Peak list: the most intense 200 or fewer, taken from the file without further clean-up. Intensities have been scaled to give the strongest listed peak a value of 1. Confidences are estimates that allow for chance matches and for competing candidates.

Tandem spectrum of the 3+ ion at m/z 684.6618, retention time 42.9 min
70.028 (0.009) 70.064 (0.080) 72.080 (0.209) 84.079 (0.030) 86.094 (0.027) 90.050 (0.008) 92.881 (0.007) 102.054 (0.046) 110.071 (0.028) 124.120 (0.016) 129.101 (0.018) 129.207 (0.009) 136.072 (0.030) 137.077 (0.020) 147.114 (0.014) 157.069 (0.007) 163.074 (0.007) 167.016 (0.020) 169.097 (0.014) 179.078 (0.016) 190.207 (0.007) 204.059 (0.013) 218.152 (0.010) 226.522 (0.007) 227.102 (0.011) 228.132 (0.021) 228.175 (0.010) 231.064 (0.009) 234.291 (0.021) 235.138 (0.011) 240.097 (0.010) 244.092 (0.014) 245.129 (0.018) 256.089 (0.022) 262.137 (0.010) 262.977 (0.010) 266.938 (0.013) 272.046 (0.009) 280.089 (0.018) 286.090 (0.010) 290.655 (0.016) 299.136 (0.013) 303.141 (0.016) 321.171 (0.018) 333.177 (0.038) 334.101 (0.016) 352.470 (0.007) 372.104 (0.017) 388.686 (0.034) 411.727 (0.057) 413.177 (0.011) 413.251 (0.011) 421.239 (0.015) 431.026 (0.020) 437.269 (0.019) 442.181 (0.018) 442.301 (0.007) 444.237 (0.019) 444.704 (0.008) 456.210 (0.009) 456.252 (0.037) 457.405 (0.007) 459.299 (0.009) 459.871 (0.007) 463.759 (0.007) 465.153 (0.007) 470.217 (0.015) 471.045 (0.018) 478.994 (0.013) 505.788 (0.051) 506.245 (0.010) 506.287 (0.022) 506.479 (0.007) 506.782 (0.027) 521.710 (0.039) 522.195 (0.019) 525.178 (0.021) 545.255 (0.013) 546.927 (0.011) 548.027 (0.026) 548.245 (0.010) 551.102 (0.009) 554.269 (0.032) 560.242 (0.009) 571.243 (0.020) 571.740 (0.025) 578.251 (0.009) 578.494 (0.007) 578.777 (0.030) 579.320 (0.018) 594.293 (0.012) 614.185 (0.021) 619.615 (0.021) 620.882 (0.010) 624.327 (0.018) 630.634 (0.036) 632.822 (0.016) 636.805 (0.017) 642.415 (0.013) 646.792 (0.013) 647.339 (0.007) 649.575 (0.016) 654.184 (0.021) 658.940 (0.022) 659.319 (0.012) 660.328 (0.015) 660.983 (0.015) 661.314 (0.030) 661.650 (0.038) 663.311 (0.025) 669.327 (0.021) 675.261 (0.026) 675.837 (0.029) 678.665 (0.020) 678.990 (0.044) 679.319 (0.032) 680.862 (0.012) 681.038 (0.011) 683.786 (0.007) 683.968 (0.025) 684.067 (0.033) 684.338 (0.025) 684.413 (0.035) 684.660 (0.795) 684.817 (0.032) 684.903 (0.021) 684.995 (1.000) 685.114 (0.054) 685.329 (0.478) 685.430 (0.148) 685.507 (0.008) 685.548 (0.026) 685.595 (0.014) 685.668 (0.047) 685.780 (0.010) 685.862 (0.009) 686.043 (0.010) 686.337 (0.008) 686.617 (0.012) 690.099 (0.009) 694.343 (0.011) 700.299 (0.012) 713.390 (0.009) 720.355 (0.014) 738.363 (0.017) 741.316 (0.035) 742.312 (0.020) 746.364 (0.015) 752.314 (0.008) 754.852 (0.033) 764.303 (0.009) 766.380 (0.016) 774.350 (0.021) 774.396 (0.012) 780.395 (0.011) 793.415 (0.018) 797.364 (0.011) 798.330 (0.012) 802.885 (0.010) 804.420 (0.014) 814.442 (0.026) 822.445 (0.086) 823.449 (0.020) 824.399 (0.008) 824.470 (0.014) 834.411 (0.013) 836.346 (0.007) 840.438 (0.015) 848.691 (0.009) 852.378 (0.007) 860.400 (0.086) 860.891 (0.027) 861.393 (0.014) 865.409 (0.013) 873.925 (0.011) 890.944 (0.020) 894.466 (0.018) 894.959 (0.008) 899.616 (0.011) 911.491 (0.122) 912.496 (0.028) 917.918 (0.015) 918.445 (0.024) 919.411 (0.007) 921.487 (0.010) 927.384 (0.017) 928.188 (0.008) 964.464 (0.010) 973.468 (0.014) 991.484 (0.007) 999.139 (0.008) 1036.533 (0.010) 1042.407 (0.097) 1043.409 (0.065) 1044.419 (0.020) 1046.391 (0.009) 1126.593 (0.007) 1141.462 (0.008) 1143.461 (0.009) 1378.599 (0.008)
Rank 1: YREEYGEDVPLRPDDKA (prob. 0.99)
Precursor mass error: +1.9 ppm | Matched intensity: 57% | Backbone bonds with an ion: 11 of 16 | Observed mass: 2050.964 Da | Stretches of unproven order: Y1-E4, L11-R12, K16-A17
Fragment annotation: 684.995 -> p^3+ iso1, 684.660 -> p^3+, 685.329 -> p^3+ iso2, 72.080 -> immonium V, 911.491 -> y(8), 1042.407 -> b(8), 860.400 -> b(14)^2+, 70.064 -> immonium P, 1043.409 -> b(8) iso1, 505.788 -> y(9)^2+, 102.054 -> immonium E, 678.990 -> p-NH3^3+, 521.710 -> b(8)^2+, 333.177 -> y(3), 456.252 -> y(8)^2+, 741.316 -> b(5), 679.319 -> p-NH3^3+ iso1, 84.079 -> immonium K-NH3, 912.496 -> y(8) iso1, 86.094 -> immonium L/I, 814.442 -> y(7), 571.740 -> b(9)^2+ iso1, 506.287 -> y(9)^2+ iso1, 571.243 -> b(9)^2+, 1044.419 -> b(8) iso2, 678.665 -> p-H2O^3+, 894.466 -> y(8)-NH3, 927.384 -> b(7), 303.141 -> b(2)-NH3, 917.918 -> b(15)^2+, 545.255 -> y(5), 798.330 -> b(6), 802.885 -> b(13)^2+, 218.152 -> y(2), 560.242 -> b(4)-H2O, 578.251 -> b(4), 456.210 -> PDDK internal, 1141.462 -> b(9)

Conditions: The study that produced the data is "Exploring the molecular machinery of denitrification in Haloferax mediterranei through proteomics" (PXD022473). Origin (species): Haloferax mediterranei ATCC 33500. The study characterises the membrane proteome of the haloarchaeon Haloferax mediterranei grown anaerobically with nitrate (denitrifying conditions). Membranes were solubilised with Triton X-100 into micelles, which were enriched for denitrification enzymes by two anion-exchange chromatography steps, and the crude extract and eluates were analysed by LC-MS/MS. The sample: strain: R-4 (ATCC 33500); material: membrane fraction (detergent micelles); genotype: wild type; treatment: anaerobic with 50 mM nitrate (denitrifying); time: 6 days anaerobic incubation; medium: 20% salt water with 0.5% yeast extract; extract: Triton X-100 solubilised membrane proteins; method: reversed-phase peptide LC, positive ESI QTOF, Auto MS/MS. Proteins were cut into peptides with trypsin. Fragmentation by CID.